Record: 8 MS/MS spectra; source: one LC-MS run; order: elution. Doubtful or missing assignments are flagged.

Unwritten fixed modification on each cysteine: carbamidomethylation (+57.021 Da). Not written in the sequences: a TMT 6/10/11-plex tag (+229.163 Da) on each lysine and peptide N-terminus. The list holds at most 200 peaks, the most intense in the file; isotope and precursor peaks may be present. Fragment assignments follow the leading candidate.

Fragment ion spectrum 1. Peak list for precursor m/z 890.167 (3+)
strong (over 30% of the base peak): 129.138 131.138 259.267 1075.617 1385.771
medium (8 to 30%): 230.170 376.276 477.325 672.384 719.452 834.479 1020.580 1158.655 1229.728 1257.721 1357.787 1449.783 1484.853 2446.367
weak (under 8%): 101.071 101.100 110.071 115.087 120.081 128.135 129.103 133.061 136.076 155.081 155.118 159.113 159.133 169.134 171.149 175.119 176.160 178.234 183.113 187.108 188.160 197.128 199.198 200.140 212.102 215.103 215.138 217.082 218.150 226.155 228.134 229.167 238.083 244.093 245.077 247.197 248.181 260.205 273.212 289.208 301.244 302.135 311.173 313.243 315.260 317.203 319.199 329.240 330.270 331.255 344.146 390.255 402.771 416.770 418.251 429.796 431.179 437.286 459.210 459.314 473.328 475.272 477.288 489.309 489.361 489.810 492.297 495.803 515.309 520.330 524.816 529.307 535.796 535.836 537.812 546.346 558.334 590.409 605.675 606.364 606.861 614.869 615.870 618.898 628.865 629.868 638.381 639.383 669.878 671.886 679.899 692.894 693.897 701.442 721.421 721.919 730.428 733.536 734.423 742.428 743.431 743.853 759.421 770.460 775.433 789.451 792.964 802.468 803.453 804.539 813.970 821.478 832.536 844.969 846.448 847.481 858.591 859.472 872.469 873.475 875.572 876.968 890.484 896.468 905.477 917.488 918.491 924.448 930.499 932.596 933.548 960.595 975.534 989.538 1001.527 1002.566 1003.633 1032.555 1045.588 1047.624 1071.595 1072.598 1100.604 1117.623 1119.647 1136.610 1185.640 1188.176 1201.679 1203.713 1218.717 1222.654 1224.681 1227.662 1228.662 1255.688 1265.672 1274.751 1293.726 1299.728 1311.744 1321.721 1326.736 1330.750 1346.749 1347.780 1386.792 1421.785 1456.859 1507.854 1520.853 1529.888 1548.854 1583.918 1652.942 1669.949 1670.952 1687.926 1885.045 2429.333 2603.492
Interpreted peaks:
y1 376.276
y2 477.325
y3 590.409
y4 719.452
y5 834.479
y6 933.548
y7 1020.580
y8 1119.647
y9 1218.717
b1 317.203
b2 418.251
b3 475.272
b4 832.536
b4++ 416.770
b5 960.595
b6 1075.617
b7 1222.654
b8 1321.721
b9 1449.783
b10 1548.854
y2-H2O 459.314
y4-H2O 701.442
y7-H2O 1002.566
b6-H2O++ 529.307
b7-CH4SO 1158.655
b8-CH4SO 1257.721
b10-CH4SO 1484.853
b11-CH4SO 1583.918
b12-CH4SO 1670.952
b12-NH3++ 859.472
b14-CH4SO 1885.045
a1 289.208
a2 390.255
a4 804.539
a5 932.596
a6 1047.624
a8 1293.726
a9 1421.785
a10 1520.853
internal-SVD 302.135
internal-VDE 344.146
internal-SVDE 431.179
internal-DELT 459.210
Q immonium 101.071
cleaved tag 230.170
tag reporter 128.135
tag reporter 129.138
tag reporter 131.138
Peptide call: STGKQDM(+15.99)VQVVSVDELTK with an M+1 precursor (0.99)
Intensity explained: 50%
Bonds covered: 17 of 17
Observed mass: 2667.479 Da (M+1 peak)
Residues the ladder does not order: none

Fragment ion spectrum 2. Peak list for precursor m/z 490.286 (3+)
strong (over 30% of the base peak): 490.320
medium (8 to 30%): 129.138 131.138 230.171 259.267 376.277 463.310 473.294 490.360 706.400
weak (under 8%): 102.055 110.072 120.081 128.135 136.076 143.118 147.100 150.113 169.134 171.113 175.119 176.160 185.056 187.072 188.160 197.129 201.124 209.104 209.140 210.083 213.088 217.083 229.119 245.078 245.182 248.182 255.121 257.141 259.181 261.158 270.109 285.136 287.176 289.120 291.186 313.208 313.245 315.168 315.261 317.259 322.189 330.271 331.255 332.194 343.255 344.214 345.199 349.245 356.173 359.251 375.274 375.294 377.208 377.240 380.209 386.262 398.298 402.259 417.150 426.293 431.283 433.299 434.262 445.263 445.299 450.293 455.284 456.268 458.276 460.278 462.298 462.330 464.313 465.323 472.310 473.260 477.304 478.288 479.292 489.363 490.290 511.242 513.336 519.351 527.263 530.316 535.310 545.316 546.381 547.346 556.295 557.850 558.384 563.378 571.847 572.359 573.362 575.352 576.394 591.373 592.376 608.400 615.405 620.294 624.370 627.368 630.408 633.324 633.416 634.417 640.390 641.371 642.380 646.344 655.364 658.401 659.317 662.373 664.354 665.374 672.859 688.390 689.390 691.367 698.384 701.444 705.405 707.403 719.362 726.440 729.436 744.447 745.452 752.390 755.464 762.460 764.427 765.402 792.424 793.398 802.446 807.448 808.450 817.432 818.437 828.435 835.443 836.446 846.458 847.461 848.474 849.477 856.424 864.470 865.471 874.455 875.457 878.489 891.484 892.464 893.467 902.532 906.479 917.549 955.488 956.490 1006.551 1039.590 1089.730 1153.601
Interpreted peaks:
y1 376.277
y2 463.310
y3 576.394
y4 633.416
y5 762.460
b1 377.240
b2 478.288
b3 591.373
b4 706.400
b5 835.443
b6 892.464
y1-NH3 359.251
y2-H2O 445.299
y3-H2O 558.384
y4-H2O 615.405
y5-H2O 744.447
b2-H2O 460.278
b3-H2O 573.362
b4-H2O 688.390
b5-H2O 817.432
b6-H2O 874.455
a1 349.245
a2 450.293
a3 563.378
a5 807.448
a6 864.470
internal-GL-CO 143.118
internal-GL 171.113
internal-EG 187.072
internal-LS 201.124
internal-DE-CO 217.083
internal-LD 229.119
internal-DE 245.078
E immonium 102.055
F immonium 120.081
cleaved tag 230.171
tag reporter 128.135
tag reporter 129.138
tag reporter 131.138
y2 isotope 464.313
b2 isotope 479.292
b3 isotope 592.376
y4 isotope 634.417
b4-H2O isotope 689.390
b4 isotope 707.403
y5-H2O isotope 745.452
a5 isotope 808.450
b5-H2O isotope 818.437
b5 isotope 836.446
a6 isotope 865.471
b6-H2O isotope 875.457
b6 isotope 893.467
Peptide call: FTLDEGLSK with an M+1 precursor (0.99)
Intensity explained: 37%
Bonds covered: 8 of 8
Observed mass: 1467.836 Da (M+1 peak)
Residues the ladder does not order: none

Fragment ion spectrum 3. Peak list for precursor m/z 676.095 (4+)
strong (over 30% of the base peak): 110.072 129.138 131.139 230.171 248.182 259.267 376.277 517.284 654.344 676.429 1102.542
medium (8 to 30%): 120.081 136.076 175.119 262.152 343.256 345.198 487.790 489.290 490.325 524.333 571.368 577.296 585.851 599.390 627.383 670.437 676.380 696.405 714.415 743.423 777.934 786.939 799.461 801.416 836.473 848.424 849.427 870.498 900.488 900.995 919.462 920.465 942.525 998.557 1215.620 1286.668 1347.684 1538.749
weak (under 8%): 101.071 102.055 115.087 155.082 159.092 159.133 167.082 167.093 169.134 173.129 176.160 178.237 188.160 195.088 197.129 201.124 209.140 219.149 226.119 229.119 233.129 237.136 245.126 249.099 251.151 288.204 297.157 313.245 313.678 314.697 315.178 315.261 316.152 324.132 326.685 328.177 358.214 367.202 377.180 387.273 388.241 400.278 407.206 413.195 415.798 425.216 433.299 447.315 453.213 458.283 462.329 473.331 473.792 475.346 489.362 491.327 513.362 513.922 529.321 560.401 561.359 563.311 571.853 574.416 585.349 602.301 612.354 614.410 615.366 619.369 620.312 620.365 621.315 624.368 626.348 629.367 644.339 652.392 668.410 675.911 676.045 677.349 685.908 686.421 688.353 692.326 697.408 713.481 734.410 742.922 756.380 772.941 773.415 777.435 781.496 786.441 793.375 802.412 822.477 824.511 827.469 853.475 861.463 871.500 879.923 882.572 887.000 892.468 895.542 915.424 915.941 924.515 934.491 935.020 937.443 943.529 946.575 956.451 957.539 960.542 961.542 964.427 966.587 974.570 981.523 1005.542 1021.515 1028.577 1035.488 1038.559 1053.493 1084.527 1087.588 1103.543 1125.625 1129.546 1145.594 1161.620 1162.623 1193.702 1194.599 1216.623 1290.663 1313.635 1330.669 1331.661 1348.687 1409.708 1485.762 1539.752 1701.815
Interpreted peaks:
y1 175.119
y2 288.204
y3 387.273
y4 524.333
y5 652.392
y6 799.461
y7 870.498
y8 998.557
y9 1161.620
y10 1290.663
y11 1347.684
b2 388.241
b3 517.284
b4 654.344
b5 801.416
b6 900.488
b8 1102.542
b9 1215.620
b11 1409.708
b12 1538.749
b13 1701.815
y7-NH3 853.475
y8-NH3 981.523
y11-NH3 1330.669
y14-NH3++ 848.424
b8-H2O 1084.527
a3 489.290
a4 626.348
a5 773.415
internal-SDL 316.152
internal-HGE 324.132
internal-FQH 413.195
internal-SDLH 453.213
Q immonium 101.071
E immonium 102.055
H immonium 110.072
F immonium 120.081
Y immonium 136.076
cleaved tag 230.171
tag reporter 129.138
tag reporter 131.139
y7 isotope 871.500
b8 isotope 1103.543
y9 isotope 1162.623
b9 isotope 1216.623
y11-NH3 isotope 1331.661
y11 isotope 1348.687
b12 isotope 1539.752
Peptide call: GTEHFVSDLHGEYQAFQHVLR with an M+2 precursor (0.99)
Intensity explained: 40%
Bonds covered: 18 of 20
Observed mass: 2700.351 Da (M+2 peak)
Residues the ladder does not order: G1-T2, S7-D8

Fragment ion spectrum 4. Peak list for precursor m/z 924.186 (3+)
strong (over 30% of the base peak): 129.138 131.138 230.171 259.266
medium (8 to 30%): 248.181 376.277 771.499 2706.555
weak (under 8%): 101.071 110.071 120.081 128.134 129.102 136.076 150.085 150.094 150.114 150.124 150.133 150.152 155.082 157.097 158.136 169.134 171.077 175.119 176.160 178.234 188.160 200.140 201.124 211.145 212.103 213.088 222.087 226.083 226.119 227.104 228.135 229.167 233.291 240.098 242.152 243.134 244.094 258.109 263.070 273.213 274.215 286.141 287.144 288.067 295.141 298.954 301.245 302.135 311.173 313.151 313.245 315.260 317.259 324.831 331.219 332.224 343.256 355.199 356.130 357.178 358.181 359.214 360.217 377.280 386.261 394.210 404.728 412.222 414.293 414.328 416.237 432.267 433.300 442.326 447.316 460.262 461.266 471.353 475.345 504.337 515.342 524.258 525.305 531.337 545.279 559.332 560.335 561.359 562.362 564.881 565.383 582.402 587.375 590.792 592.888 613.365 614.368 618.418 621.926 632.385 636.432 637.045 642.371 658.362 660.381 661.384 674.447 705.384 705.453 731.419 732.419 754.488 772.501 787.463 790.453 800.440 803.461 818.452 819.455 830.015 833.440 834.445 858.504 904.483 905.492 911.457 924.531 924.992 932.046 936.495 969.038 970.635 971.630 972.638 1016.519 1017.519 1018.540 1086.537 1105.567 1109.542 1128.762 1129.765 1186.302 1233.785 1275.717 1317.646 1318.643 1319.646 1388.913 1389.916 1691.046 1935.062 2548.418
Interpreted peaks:
y1 376.277
y2 504.337
y3 561.359
y4 674.447
y5 771.499
y6 1128.762
y6++ 564.881
y8 1388.913
b1 359.214
b2 460.262
b3 559.332
b4 660.381
b5 731.419
b6 818.452
y13-NH3 1935.062
b4-H2O 642.371
b6-H2O 800.440
b8-CH4SO 1016.519
b11-CH4SO 1317.646
a1 331.219
a2 432.267
a3 531.337
a4 632.385
a6 790.453
internal-DSV 302.135
internal-FLK 618.418
Q immonium 101.071
F immonium 120.081
cleaved tag 230.171
tag reporter 128.134
tag reporter 129.138
tag reporter 131.138
a1 isotope 332.224
b1 isotope 360.217
y1 isotope 377.280
b2 isotope 461.266
b3 isotope 560.335
y3 isotope 562.362
y6++ isotope 565.383
b4 isotope 661.384
b5 isotope 732.419
y5 isotope 772.501
b6 isotope 819.455
b8-CH4SO isotope 1017.519
y6 isotope 1129.765
b11-CH4SO isotope 1318.643
b11-CH4SO 2nd isotope 1319.646
y8 isotope 1389.916
Peptide call: ETVTASM(+15.99)DSVDFLKPIGQK with an M+1 precursor (0.99)
Intensity explained: 48%
Bonds covered: 13 of 18
Observed mass: 2769.536 Da (M+1 peak)
Residues the ladder does not order: M7-D11, F12-L13

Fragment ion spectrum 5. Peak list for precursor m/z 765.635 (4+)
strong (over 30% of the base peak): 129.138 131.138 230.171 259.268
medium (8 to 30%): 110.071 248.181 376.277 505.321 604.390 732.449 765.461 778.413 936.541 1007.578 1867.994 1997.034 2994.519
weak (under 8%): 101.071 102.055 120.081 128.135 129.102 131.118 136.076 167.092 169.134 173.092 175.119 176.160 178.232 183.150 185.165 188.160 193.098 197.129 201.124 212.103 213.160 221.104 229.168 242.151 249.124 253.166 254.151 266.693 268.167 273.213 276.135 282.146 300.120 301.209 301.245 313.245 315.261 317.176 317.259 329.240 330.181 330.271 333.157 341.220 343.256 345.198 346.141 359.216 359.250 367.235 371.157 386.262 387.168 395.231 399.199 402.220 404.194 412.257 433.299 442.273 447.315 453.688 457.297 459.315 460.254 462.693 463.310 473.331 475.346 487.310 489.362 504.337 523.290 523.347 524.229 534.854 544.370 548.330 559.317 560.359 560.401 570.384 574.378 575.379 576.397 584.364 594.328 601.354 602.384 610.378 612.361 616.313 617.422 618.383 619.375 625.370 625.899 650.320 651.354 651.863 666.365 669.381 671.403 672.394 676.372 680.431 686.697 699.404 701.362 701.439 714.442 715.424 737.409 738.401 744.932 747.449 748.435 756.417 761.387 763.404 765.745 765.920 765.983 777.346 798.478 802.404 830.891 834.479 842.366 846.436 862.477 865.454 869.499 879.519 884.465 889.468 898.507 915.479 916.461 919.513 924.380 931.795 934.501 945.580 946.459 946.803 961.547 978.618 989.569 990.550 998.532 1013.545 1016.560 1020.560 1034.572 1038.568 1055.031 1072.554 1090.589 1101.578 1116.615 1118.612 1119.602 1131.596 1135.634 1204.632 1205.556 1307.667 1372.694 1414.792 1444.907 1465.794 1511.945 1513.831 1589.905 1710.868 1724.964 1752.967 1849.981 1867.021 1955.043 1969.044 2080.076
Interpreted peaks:
y1 376.277
y2 504.337
y3 618.383
y4 778.413
y5 915.479
b1 345.198
b2 402.220
b4 612.361
b5 669.381
b6 756.417
b7 869.499
b8 1016.560
b9 1131.596
b10++ 744.932
b11 1589.905
b12 1752.967
b13 1867.994
b13++ 934.501
b14 1997.034
y1-NH3 359.250
y2-NH3 487.310
y3-NH3 601.354
y4-NH3 761.387
b6-H2O 738.401
b13-H2O 1849.981
b15-CH4SO 2080.076
a4 584.364
a12 1724.964
a14 1969.044
internal-GPL 268.167
internal-DKTY 737.409
Q immonium 101.071
E immonium 102.055
H immonium 110.071
F immonium 120.081
Y immonium 136.076
cleaved tag 230.171
tag reporter 128.135
tag reporter 129.138
tag reporter 131.138
Peptide call: DGPLGSLFDKTYDEM(+15.99)HCNQK with an M+1 precursor (0.99)
Intensity explained: 39%
Bonds covered: 18 of 19
Observed mass: 3058.511 Da (M+1 peak)
Residues the ladder does not order: P3-L4

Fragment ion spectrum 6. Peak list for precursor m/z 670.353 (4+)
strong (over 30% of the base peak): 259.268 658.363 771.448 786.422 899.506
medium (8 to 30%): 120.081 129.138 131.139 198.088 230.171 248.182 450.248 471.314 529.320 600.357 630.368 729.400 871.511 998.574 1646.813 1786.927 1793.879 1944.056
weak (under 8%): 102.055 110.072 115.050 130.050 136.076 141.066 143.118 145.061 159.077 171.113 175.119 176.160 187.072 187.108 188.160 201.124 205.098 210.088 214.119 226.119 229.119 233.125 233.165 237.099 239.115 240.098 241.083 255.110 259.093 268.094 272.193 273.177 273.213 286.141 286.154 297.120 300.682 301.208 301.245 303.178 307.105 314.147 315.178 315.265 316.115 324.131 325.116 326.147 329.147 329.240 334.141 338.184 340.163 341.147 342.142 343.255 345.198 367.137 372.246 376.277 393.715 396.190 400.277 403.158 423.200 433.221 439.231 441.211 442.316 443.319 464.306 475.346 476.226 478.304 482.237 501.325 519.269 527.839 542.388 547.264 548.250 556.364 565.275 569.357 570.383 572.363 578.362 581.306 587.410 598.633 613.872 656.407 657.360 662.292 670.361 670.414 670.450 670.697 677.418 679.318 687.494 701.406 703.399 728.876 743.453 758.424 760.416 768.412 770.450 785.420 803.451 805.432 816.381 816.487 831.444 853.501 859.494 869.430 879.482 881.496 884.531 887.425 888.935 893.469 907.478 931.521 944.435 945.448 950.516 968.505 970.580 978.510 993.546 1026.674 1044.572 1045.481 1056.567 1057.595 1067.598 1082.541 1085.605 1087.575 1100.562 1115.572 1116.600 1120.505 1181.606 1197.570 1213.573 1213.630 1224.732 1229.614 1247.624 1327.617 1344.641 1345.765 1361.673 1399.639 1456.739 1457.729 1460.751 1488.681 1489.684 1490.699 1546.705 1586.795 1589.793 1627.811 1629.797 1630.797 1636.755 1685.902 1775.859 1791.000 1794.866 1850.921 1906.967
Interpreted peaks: nothing assigned
Peptide call: no confident match
Observed mass: 2677.383 Da

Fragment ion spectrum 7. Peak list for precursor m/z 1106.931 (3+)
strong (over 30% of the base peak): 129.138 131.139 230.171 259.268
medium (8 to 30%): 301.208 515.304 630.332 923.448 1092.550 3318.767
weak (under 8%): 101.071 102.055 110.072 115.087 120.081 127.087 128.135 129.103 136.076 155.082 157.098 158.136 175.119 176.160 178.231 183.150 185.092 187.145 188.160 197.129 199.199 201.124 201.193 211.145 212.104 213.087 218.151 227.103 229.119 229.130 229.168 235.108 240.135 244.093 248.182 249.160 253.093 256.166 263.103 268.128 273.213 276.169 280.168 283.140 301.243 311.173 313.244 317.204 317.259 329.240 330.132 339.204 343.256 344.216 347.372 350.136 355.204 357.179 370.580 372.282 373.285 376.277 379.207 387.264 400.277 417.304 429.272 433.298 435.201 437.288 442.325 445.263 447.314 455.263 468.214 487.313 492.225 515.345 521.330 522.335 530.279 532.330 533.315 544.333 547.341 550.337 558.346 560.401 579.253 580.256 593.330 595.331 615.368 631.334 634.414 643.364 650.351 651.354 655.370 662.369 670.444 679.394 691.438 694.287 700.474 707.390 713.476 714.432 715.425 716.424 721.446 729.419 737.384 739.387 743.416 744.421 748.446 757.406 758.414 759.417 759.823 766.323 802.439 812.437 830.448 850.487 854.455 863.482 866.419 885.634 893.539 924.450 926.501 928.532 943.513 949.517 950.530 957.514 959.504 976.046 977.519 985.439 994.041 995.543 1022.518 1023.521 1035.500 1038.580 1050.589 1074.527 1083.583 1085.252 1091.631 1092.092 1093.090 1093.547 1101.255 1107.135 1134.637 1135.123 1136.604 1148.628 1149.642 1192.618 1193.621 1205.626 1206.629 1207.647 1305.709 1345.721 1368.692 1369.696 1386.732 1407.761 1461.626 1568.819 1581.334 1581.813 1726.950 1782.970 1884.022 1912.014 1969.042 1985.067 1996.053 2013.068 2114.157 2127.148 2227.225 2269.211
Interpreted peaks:
y1 376.277
y2 433.298
y3 593.330
y4 650.351
y5 737.384
y6 866.419
y7 923.448
y8 1022.518
y10 1192.618
y11 1305.709
b1 301.208
b2 400.277
b3 515.304
b4 630.332
b5 743.416
b6 830.448
b7 977.519
b8 1092.550
b9 1205.626
b10 1368.692
b11++ 863.482
b12 1782.970
b13 1912.014
b14 2013.068
b16++ 1092.092
b17++ 1148.628
b6-H2O 812.437
b7-H2O 959.504
b8-H2O 1074.527
b14-NH3 1996.053
b16-NH3++ 1083.583
a1 273.213
a2 372.282
a3 487.313
a5 715.425
a7 949.517
a13 1884.022
a14 1985.067
internal-VG-CO 129.103
internal-VG 157.098
internal-LS 201.124
internal-DL 229.119
internal-SF 235.108
internal-FD 263.103
internal-VDD 330.132
internal-SFD 350.136
internal-YK 521.330
internal-KGE 544.333
internal-IYK 634.414
internal-IYKG 691.438
internal-YKGE 707.390
E immonium 102.055
F immonium 120.081
Y immonium 136.076
cleaved tag 230.171
tag reporter 128.135
tag reporter 129.138
tag reporter 131.139
a2 isotope 373.285
internal-YK isotope 522.335
b4 isotope 631.334
y4 isotope 651.354
a5 isotope 716.424
b5 isotope 744.421
y7 isotope 924.450
y8 isotope 1023.521
b8 isotope 1093.547
y10 isotope 1193.621
b9 isotope 1206.629
b10 isotope 1369.696
Peptide call: AVDDLSFDIYKGETLGLVGESGCGK with an M+1 precursor (0.99)
Intensity explained: 58%
Bonds covered: 24 of 24
Observed mass: 3317.771 Da (M+1 peak)
Residues the ladder does not order: none

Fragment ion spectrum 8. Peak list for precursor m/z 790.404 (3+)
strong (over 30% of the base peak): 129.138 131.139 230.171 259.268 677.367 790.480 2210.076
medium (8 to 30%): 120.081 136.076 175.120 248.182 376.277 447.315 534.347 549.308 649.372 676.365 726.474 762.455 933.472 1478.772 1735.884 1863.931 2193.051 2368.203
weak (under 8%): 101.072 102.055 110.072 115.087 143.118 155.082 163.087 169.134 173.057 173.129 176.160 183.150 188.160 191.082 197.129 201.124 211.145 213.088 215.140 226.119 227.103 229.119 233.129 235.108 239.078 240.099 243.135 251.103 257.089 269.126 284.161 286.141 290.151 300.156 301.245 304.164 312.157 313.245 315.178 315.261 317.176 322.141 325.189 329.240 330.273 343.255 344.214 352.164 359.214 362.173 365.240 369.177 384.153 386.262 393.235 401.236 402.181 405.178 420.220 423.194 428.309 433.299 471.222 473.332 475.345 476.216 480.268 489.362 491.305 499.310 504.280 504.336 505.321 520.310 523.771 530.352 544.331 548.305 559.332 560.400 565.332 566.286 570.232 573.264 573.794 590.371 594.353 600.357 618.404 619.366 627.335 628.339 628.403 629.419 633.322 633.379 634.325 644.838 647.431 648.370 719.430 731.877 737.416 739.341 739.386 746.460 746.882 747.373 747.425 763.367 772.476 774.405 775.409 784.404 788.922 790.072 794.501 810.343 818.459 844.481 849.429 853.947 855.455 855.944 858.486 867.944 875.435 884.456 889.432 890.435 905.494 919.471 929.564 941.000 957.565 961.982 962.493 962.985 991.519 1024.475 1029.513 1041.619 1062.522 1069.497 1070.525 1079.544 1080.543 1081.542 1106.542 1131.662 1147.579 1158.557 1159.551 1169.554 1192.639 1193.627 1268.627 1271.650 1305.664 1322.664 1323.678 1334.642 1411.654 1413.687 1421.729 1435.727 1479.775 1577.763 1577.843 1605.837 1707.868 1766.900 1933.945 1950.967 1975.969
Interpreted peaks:
y1 175.120
y2 304.164
y4 504.280
y5 633.322
y9 1079.544
y12++ 739.386
b1 393.235
b2 480.268
b3 627.335
b4 774.405
b5 889.432
y9-NH3 1062.522
a1 365.240
E immonium 102.055
F immonium 120.081
Y immonium 136.076
cleaved tag 230.171
tag reporter 129.138
tag reporter 131.139
b3 isotope 628.339
y5 isotope 634.325
b4 isotope 775.409
b5 isotope 890.435
y9 isotope 1080.543
y9 2nd isotope 1081.542
Peptide call: YSFFDRELFGLEESLER with an M+3 precursor (0.80)
Observed mass: 2368.190 Da (M+3 peak)

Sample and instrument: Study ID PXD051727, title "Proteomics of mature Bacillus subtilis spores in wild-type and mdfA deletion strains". Sample species: Bacillus subtilis PY79. Protease for the digest: trypsin. What were the spectra measured on? Orbitrap Fusion.